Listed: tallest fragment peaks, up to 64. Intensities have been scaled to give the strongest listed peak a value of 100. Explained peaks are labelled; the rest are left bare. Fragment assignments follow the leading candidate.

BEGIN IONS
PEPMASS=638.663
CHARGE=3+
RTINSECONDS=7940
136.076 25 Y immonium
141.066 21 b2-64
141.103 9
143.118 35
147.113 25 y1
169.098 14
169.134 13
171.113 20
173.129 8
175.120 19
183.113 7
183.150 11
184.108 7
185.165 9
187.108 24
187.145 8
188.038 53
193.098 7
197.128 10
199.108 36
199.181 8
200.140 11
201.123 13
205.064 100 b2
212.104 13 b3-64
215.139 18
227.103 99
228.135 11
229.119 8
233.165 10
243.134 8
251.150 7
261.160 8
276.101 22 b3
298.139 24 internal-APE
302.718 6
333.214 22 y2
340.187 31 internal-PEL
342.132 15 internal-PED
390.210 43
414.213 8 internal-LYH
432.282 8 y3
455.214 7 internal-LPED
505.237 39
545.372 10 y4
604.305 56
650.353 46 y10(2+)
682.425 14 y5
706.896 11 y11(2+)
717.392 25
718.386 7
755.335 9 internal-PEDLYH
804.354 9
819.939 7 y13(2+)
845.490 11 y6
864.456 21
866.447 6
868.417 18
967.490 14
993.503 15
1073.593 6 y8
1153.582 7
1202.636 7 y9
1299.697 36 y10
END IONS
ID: GM(+15.99)APELPEDLYHLVK(+58.01)K (confidence 70%)

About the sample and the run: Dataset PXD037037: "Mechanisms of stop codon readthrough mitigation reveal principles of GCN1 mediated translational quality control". The study's record names Caenorhabditis elegans and Homo sapiens. Protein cleavage by trypsin. MS/MS on Q Exactive HF, fragmentation by HCD.